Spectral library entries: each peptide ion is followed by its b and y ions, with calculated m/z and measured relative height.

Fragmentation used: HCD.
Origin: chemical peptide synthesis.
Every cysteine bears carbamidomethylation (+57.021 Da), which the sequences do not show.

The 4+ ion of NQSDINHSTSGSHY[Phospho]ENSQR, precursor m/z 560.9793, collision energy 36
175.119,30% (y1)
243.109,27% (b2)
303.178,11% (y2)
330.141,2% (b3)
390.210,24% (y3)
415.495,2% (y10³⁺)
445.168,1% (b4)
478.188,1% (y12³⁺)
504.252,37% (y4)
507.195,65% (y7²⁺)
523.874,36% (y13³⁺)
550.711,23% (y8²⁺)
561.888,36% (y14³⁺)
579.222,37% (y9²⁺)
599.583,21% (y15³⁺)
622.738,62% (y10²⁺)
633.295,63% (y5)
637.925,31% (y16³⁺)
666.936,34% (y17³⁺)
673.262,54% (y11²⁺)
716.778,100% (y12²⁺)
785.308,33% (y13²⁺)
842.329,17% (y14²⁺)
876.325,77% (y6)
1013.384,12% (y7)
1100.416,5% (y8)
1157.437,6% (y9)
1244.469,8% (y10)
1345.517,4% (y11)
1432.549,2% (y12)

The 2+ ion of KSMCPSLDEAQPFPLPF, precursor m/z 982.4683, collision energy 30
166.086,1% (y1)
263.139,100% (y2)
376.223,2% (y3)
473.276,9% (y4)
507.205,3% (b4)
560.244,2% (b10²⁺)
620.344,1% (y5)
624.273,3% (b11²⁺)
672.800,3% (b12²⁺)
717.397,5% (y6)
746.334,3% (b13²⁺)
794.860,3% (b14²⁺)
804.374,2% (b7)
851.402,1% (b15²⁺)
919.401,2% (b8)
1048.444,3% (b9)
1119.481,4% (b10)
1247.539,19% (b11)
1491.661,7% (b13)

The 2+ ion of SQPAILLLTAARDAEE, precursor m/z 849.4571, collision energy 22
148.060,4% (y1)
216.098,45% (b2)
277.103,16% (y2)
313.151,2% (b3)
348.140,3% (y3)
384.188,13% (b4)
463.167,9% (y4)
497.272,24% (b5)
610.356,18% (b6)
618.377,3% (b12²⁺)
619.268,20% (y5)
675.891,6% (b13²⁺)
690.305,34% (y6)
711.409,13% (b14²⁺)
723.440,20% (b7)
741.912,100% (y14²⁺)
761.342,33% (y7)
775.930,39% (b15²⁺)
836.524,20% (b8)
862.390,48% (y8)
937.572,11% (b9)
975.474,34% (y9)
1008.609,3% (b10)
1079.646,6% (b11)
1088.558,26% (y10)
1201.642,29% (y11)
1235.747,9% (b12)
1314.726,7% (y12)
1350.774,3% (b13)
1385.763,1% (y13)
1421.811,12% (b14)
1482.816,26% (y14)
1550.854,2% (b15)

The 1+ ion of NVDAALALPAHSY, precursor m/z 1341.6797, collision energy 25
406.172,4% (y3)
471.220,6% (b5)
574.262,100% (y5)
584.304,7% (b6)
655.341,20% (b7)
687.346,18% (y6)
758.383,9% (y7)
768.425,17% (b8)
871.467,6% (y8)
1013.541,10% (y10)
1073.574,13% (b11)
1160.606,11% (b12)

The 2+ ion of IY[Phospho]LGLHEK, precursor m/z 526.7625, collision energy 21
147.113,11% (y1)
276.155,4% (y2)
357.121,100% (b2)
389.188,3% (b6²⁺)
413.214,3% (y3)
453.710,1% (b7²⁺)
470.220,15% (y7²⁺)
583.320,14% (y5)
777.370,4% (b6)
906.412,7% (b7)
939.434,12% (y7)

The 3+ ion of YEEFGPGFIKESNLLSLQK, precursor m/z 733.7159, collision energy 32
147.113,31% (y1)
275.171,24% (y2)
293.113,100% (b2)
388.255,24% (y3)
422.156,26% (b3)
475.287,41% (y4)
580.338,10% (y10²⁺)
588.372,31% (y5)
787.451,70% (y14²⁺)
815.499,17% (y7)
815.962,63% (y15²⁺)
889.496,53% (y16²⁺)
902.531,11% (y8)
954.017,66% (y17²⁺)
1018.539,28% (y18²⁺)
1031.573,28% (y9)
1159.668,42% (y10)
1272.752,22% (y11)

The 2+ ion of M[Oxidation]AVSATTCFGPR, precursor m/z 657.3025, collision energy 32
175.119,4% (y1)
219.080,44% (b2)
272.172,2% (y2)
318.148,45% (b3)
329.193,5% (y3)
369.174,2% (y6²⁺)
476.262,3% (y4)
636.292,6% (y5)
737.340,11% (y6)
838.388,27% (y7)
909.425,19% (y8)
996.457,100% (y9)
1095.525,33% (y10)
1166.562,7% (y11)

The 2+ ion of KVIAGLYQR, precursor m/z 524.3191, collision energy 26
175.119,3% (y1)
228.171,12% (b2)
303.178,1% (y2)
341.255,9% (b3)
410.737,2% (y7²⁺)
412.292,7% (b4)
466.241,4% (y3)
469.313,1% (b5)
579.325,4% (y4)
582.397,2% (b6)
636.346,29% (y5)
707.383,49% (y6)
745.461,2% (b7)
820.468,100% (y7)
919.536,40% (y8)